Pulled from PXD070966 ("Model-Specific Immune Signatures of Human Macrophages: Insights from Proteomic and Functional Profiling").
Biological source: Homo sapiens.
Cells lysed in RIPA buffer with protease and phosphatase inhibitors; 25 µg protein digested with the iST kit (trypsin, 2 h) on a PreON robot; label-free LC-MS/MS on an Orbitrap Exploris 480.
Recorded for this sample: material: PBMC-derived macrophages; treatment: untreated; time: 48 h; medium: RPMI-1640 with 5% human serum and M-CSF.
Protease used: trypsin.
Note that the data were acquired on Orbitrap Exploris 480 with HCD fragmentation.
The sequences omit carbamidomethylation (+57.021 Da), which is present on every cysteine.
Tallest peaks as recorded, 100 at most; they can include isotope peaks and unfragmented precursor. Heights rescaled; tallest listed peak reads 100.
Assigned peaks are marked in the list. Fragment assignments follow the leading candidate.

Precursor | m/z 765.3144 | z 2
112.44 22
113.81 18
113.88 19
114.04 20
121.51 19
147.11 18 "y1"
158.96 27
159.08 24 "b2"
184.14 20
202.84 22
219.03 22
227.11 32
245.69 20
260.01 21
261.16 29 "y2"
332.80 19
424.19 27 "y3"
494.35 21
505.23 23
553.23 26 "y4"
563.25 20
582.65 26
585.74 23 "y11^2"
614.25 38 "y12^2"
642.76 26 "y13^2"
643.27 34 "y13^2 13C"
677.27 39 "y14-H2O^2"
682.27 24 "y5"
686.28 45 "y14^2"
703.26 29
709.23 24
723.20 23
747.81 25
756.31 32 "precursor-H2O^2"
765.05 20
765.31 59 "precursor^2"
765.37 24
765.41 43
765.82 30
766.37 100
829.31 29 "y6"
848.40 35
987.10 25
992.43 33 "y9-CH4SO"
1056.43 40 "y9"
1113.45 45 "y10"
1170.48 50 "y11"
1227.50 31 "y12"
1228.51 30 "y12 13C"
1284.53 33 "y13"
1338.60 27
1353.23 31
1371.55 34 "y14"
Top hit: ASSGGGGGGLM[Oxidation]EEM[Dioxidation]NK, strong, 90%
Molecular formula: C57H96N18O27S2
Calculated monoisotopic mass: 1528.6134 Da
Precursor error: +0.6 ppm
Backbone bonds with an ion: 12 of 15
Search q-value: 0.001
Taxon: Homo sapiens
Precursor neutral mass: 1528.614 Da
Stretches of unproven order: A1-S2, G8-L10